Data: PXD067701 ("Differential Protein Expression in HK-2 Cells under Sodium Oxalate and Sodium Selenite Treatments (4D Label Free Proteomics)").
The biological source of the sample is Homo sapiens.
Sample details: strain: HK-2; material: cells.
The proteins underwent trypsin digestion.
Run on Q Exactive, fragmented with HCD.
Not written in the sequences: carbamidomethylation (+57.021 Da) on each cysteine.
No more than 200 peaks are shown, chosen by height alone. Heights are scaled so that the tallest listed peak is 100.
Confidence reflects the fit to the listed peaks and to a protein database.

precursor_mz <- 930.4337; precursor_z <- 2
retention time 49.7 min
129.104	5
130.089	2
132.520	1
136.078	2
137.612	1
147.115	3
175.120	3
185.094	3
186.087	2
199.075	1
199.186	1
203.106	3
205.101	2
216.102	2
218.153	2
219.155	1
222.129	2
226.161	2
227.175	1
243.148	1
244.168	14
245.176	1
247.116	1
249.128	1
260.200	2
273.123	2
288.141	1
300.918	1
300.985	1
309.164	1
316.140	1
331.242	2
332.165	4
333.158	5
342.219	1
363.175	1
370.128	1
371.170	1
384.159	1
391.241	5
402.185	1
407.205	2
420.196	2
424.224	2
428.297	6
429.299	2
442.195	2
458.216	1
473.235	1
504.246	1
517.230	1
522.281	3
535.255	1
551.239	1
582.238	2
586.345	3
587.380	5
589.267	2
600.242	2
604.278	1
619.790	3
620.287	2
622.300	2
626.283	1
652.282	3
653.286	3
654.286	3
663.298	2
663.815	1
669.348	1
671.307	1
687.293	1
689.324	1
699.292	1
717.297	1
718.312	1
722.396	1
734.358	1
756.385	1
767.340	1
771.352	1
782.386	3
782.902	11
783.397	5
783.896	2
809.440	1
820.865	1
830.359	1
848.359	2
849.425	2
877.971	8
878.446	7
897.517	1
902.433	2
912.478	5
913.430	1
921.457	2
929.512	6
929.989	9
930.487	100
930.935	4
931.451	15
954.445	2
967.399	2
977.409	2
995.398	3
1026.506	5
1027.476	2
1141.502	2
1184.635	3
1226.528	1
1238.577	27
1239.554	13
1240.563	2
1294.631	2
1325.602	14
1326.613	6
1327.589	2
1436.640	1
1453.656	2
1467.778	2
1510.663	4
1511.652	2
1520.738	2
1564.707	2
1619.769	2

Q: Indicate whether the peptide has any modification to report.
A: No modifications to list.

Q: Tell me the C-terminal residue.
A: Lysine, K.

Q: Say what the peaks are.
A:
* 147.115 = y1
* 244.168 = y2
* 391.241 = y3
* 522.281 = y4
* 722.396 = y6
* 809.440 = y7
* 1026.506 = y9
* 1141.502 = y10
* 1238.577 = y11
* 619.790 = y11²⁺
* 1325.602 = y12
* 663.298 = y12²⁺
* 1453.656 = y13
* 1510.663 = y14
* 203.106 = b2
* 407.205 = b4
* 535.255 = b5
* 622.300 = b6
* 129.104 = y1-H2O
* 130.089 = y1-NH3
* 1436.640 = y13-NH3
* 718.312 = y13-H2O²⁺
* 820.865 = y15-NH3²⁺
* 185.094 = b2-H2O
* 332.165 = b3-H2O
* 604.278 = b6-H2O
* 273.123 = internal-GQS
* 333.158 = internal-FGQ
* 620.287 = y11²⁺ isotope
* 1326.613 = y12 isotope

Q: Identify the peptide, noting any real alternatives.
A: TTFGQSPDGCSTVMFPK (0.99)

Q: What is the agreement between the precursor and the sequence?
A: Theoretical m/z 930.4188; mass error +16.1 ppm.

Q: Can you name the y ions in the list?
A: y1, y2, y3, y4, y6, y7, y9, y10, y11, y12, y13 and y14.